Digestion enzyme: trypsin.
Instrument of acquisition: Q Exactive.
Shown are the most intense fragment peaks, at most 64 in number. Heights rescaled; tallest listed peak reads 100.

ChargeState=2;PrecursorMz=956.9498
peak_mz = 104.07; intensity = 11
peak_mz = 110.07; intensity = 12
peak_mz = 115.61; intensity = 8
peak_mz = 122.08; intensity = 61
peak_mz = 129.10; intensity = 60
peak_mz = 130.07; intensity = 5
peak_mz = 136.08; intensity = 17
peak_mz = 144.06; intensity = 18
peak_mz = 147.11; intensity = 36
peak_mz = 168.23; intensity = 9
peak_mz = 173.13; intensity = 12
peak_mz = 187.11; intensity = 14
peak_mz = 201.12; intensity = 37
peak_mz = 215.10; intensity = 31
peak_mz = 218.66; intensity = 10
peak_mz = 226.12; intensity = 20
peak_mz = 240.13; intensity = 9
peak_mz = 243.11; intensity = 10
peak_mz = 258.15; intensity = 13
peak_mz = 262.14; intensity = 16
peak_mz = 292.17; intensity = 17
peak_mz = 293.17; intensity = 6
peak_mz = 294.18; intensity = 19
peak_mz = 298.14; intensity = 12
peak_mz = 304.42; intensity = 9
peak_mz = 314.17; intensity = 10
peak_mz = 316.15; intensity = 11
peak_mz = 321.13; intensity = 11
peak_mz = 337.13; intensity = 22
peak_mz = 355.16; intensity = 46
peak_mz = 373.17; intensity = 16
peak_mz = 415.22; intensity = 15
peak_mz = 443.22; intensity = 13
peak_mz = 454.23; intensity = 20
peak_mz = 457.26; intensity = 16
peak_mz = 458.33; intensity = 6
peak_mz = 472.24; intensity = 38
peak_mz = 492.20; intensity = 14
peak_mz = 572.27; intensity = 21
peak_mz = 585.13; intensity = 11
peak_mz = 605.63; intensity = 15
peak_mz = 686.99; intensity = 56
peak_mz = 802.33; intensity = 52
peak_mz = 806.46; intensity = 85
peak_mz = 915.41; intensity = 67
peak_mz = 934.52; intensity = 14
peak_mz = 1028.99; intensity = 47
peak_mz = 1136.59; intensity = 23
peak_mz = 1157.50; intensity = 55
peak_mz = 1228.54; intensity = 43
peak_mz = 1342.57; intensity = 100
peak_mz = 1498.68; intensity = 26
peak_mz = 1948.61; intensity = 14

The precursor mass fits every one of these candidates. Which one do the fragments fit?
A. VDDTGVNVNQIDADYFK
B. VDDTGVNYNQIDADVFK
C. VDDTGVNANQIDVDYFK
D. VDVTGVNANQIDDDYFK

D: VDVTGVNANQIDDDYFK. Matches (b and y ions) = 4 for A, 3 for B, 4 for C and 13 for D.

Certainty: 0.99
Marked peaks: 129.10: y(1)-H2O, 136.08: immonium Y, 147.11: y(1), 173.13: VT-CO internal, 187.11: a(2), 201.12: VT internal, 215.10: b(2), 240.13: VTG-H2O internal, 243.11: NQ internal, 258.15: VTG internal, 294.18: y(2), 298.14: DVT-H2O internal, 314.17: b(3), 316.15: DVT internal, 373.17: DVTG internal, 415.22: b(4), 454.23: b(5)-H2O, 472.24: b(5), 572.27: y(4), 802.33: y(6), 915.41: y(7), 1157.50: y(9), 1228.54: y(10), 1342.57: y(11), 1498.68: y(13)